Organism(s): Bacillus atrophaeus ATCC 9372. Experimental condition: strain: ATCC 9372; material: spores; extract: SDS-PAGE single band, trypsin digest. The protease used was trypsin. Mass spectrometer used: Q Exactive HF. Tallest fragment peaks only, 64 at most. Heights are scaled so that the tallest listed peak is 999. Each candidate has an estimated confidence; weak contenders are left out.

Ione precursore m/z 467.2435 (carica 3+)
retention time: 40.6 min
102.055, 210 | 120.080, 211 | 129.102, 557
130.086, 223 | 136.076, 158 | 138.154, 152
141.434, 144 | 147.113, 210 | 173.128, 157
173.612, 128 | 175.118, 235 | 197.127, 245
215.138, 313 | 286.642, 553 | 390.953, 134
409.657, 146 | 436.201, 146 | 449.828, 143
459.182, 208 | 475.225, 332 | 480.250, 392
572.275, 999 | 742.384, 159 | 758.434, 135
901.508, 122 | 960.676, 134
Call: ELTDAKGIPGNER (prob. 90%)
Formula: C58H98N18O22 | Calculated monoisotopic mass: 1398.7103 Da | Cleavages seen: 4 of 12 | Organism: Bacillus atrophaeus | Order not fixed by the main ion series: E1-K6, G7-I8, G10-E12
Peak identities:
  175.118 y1+
  475.225 y4+
  572.275 y5+
  286.642 y5++
  742.384 y7+
  102.055 a1+
  215.138 a2+